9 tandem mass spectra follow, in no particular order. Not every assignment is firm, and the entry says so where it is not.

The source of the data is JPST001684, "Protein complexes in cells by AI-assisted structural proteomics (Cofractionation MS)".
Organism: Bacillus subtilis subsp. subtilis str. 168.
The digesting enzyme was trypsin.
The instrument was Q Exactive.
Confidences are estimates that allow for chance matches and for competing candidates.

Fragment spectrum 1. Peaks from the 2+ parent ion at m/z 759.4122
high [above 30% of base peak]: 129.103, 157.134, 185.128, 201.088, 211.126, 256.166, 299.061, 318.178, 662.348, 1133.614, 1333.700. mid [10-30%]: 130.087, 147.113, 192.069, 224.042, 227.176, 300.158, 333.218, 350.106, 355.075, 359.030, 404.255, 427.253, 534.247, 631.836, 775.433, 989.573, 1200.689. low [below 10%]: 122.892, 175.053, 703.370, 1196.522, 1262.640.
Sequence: IAAEGSTLIKTDGNK - 99%
Chemical formula: C64H112N18O24
Precursor mass error: +0.1 ppm
Matched intensity: 61%
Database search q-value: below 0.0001
Identified fragments: 129.103 is y1-H2O; 130.087 is y1-NH3; 147.113 is y1; 157.134 is a2; 185.128 is b2; 201.088 is int. AE; 227.176 is int. LI; 256.166 is b3; 318.178 is y3; 534.247 is y5; 631.836 is y12(2+); 662.348 is y6; 775.433 is y7; 989.573 is y9; 1133.614 is y11; 1333.700 is y13

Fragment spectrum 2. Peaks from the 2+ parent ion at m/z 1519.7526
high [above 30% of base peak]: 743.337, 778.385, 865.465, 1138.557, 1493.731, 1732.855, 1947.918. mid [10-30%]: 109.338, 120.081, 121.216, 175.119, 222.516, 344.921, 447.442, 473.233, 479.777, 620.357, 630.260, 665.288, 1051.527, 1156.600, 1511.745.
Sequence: STFNNTIVTITDTHGNAISWSSAGALGFR - 90%
Chemical formula: C133H204N38O44
Precursor mass error: +0.4 ppm
Matched intensity: 64%
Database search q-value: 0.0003
Identified fragments: 120.081 is Imm-F; 175.119 is y1; 620.357 is y6; 665.288 is b6; 778.385 is b7; 865.465 is y9; 1051.527 is y10; 1138.557 is y11; 1493.731 is y15; 1947.918 is y19

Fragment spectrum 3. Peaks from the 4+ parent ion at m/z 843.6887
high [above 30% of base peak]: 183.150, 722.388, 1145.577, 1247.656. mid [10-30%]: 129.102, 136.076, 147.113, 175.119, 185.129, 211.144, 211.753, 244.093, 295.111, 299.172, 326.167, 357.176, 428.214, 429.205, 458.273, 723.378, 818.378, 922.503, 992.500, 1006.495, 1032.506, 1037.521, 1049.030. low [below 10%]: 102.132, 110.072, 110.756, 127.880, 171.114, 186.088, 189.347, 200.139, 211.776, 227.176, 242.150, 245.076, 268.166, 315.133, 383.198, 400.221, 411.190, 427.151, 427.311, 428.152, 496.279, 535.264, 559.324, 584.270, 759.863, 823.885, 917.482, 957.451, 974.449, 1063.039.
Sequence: NASFSNRSKLAAAYGIANYSGTQAQNLALLEK - 60%
Identified fragments: 129.102 is y1-H2O; 136.076 is Imm-Y; 147.113 is y1; 186.088 is b2; 917.482 is y17(2+); 992.500 is b9; 1063.039 is y20(2+); 1247.656 is b12

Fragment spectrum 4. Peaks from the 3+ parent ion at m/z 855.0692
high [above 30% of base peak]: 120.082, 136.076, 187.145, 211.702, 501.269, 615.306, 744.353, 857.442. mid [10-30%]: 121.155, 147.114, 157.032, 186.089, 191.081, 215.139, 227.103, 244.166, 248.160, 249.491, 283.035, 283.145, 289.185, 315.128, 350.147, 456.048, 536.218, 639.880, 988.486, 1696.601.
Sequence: TITDTLFSTAM(ox)ETFMLENPDAAK - 85% / TITDTLFSTAMETFM(ox)LENPDAAK - 5%
Chemical formula: C111H175N25O40S2
Precursor mass error: -0.5 ppm
Matched intensity: 52%
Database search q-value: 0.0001
Identified fragments, assuming the first: 120.082 is Imm-F; 147.114 is y1; 187.145 is a2; 215.139 is b2; 289.185 is y3; 501.269 is y5; 615.306 is y6; 744.353 is y7; 857.442 is y8; 988.486 is y9

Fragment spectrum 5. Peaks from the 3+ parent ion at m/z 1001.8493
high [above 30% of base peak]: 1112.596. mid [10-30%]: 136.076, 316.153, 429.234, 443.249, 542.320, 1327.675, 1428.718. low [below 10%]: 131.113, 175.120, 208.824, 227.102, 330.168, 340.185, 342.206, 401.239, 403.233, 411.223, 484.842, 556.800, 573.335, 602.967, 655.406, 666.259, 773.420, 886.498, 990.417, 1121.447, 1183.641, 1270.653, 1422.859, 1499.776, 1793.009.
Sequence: VTDLLIAC[+71.0371]AEQYLATGSAPELAEAVVER - 90%
Identified fragments: 136.076 is Imm-Y; 175.120 is y1; 227.102 is int. PE; 316.153 is b3; 330.168 is int. TDL; 340.185 is int. PEL; 401.239 is a4; 403.233 is y3; 411.223 is b4-H2O; 429.234 is b4; 443.249 is int. TDLL; 542.320 is b5; 556.800 is y10(2+); 573.335 is y5; 655.406 is b6; 773.420 is y7; 886.498 is y8; 1112.596 is y10; 1183.641 is y11; 1270.653 is y12; 1327.675 is y13; 1428.718 is y14; 1499.776 is y15

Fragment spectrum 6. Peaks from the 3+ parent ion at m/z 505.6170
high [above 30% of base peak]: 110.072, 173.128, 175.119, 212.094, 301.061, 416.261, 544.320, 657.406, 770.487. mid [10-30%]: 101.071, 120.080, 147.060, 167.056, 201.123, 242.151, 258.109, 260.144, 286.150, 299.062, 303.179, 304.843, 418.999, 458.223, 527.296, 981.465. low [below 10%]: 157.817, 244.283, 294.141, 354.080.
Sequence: SLQEC[+71.0371]ILLQLQR - 90%
Identified fragments: 101.071 is Imm-Q; 173.128 is a2; 175.119 is y1; 201.123 is b2; 242.151 is int. LQ; 258.109 is int. QE; 286.150 is y2-NH3; 303.179 is y2; 416.261 is y3; 458.223 is b4; 527.296 is y4-NH3; 544.320 is y4; 657.406 is y5; 770.487 is y6

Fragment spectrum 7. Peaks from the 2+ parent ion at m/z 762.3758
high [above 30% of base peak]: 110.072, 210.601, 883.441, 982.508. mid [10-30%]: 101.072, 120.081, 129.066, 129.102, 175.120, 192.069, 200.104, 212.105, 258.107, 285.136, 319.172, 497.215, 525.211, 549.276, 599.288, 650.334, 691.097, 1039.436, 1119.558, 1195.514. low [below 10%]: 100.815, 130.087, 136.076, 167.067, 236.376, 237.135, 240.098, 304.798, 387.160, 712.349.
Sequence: QEFHVGNLYFNR - 99%
Chemical formula: C70H98N20O19
Precursor mass error: +3.5 ppm
Matched intensity: 50%
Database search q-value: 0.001
Identified fragments: 101.072 is a1; 110.072 is Imm-H; 120.081 is Imm-F; 136.076 is Imm-Y; 175.120 is y1; 237.135 is int. HV; 240.098 is b2-H2O; 258.107 is b2; 285.136 is int. FH; 387.160 is b3-H2O; 525.211 is b4-NH3; 599.288 is y4; 883.441 is y7; 982.508 is y8; 1119.558 is y9

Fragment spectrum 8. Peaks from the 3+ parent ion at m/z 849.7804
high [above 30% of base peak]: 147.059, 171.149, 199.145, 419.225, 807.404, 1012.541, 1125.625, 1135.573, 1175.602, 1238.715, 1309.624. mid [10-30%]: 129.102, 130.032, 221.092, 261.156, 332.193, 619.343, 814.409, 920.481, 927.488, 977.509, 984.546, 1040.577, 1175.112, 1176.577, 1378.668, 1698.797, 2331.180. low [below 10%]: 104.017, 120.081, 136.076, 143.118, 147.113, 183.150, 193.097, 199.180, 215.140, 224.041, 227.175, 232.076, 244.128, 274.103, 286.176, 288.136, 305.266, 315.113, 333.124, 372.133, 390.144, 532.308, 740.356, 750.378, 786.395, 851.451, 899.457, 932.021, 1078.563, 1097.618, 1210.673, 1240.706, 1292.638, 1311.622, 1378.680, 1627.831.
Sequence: VVSGEVDRGILIC[+71.0371]GTGIGMSISANK - 90%
Identified fragments: 129.102 is y1-H2O; 147.113 is y1; 171.149 is a2; 199.145 is b2; 199.180 is int. IL-CO; 227.175 is int. IL; 232.076 is int. C[+71.0371]G; 244.128 is y2-NH3; 261.156 is y2; 274.103 is int. SGE; 286.176 is b3; 288.136 is int. IC[+71.0371]; 315.113 is int. C[+71.0371]GT-H2O; 332.193 is y3; 333.124 is int. C[+71.0371]GT; 390.144 is int. C[+71.0371]GTG; 419.225 is y4; 532.308 is y5; 619.343 is y6; 750.378 is y7; 807.404 is y8; 899.457 is b9; 920.481 is y9; 977.509 is y10; 984.546 is a10; 1012.541 is b10; 1078.563 is y11; 1125.625 is b11; 1135.573 is y12; 1175.112 is y23(2+); 1238.715 is b12; 1309.624 is y13; 1627.831 is b16; 2331.180 is y23-H2O

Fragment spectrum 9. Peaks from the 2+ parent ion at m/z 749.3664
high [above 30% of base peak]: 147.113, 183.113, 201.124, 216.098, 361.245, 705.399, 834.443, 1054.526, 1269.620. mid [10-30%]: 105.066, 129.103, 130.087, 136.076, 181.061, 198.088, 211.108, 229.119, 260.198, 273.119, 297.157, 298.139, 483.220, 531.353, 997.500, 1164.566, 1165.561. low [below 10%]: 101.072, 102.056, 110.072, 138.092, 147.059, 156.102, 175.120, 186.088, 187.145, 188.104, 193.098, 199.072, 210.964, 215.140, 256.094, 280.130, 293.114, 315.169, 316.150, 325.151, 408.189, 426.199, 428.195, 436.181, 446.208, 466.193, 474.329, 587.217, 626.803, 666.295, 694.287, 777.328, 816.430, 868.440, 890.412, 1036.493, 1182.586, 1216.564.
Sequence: EVSQGYEC[+71.0371]GITIK - 90%
Identified fragments: 101.072 is Imm-Q; 102.056 is a1; 129.103 is y1-H2O; 130.087 is y1-NH3; 136.076 is Imm-Y; 147.113 is y1; 186.088 is int. QG; 187.145 is int. IT-CO; 188.104 is int. SQ-CO; 198.088 is int. SQ-H2O; 201.124 is a2; 211.108 is b2-H2O; 215.140 is int. IT; 216.098 is int. SQ; 229.119 is b2; 260.198 is y2; 273.119 is int. SQG; 293.114 is int. YE; 297.157 is int. VSQ-H2O; 298.139 is b3-H2O; 315.169 is int. VSQ; 316.150 is b3; 361.245 is y3; 426.199 is b4-H2O; 436.181 is int. SQGY; 446.208 is int. C[+71.0371]GIT; 474.329 is y4; 483.220 is b5-H2O; 531.353 is y5; 626.803 is y11-NH3(2+); 705.399 is y6; 816.430 is y7-H2O; 834.443 is y7; 997.500 is y8; 1054.526 is y9; 1164.566 is y10-H2O; 1165.561 is y10-NH3; 1182.586 is y10; 1269.620 is y11